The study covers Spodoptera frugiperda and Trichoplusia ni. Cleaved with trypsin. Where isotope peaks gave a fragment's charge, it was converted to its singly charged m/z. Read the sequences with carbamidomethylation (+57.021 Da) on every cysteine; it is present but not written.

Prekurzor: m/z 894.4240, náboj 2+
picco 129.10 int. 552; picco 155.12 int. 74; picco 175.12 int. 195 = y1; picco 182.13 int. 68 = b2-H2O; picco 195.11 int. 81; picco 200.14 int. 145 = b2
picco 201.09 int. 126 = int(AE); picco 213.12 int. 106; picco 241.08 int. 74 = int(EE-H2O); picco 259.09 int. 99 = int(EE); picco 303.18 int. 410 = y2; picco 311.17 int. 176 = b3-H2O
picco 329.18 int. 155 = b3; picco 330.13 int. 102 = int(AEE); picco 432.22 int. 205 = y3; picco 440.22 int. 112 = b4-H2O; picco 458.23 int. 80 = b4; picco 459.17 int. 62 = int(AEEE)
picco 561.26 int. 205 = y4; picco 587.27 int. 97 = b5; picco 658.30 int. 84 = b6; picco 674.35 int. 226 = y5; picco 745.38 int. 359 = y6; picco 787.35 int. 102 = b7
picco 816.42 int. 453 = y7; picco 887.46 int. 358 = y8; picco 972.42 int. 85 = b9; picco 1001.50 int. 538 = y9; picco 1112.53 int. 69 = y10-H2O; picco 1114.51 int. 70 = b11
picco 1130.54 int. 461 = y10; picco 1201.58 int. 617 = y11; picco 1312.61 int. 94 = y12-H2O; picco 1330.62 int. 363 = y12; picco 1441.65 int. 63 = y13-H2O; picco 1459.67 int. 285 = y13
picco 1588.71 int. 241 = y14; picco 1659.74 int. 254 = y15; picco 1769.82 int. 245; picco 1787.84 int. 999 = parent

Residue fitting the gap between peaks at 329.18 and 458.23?
The match is glutamate (E): gap 129.05, residue mass 129.04.

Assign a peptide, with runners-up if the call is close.
1. KAEEEAENAAALEEQR, 99%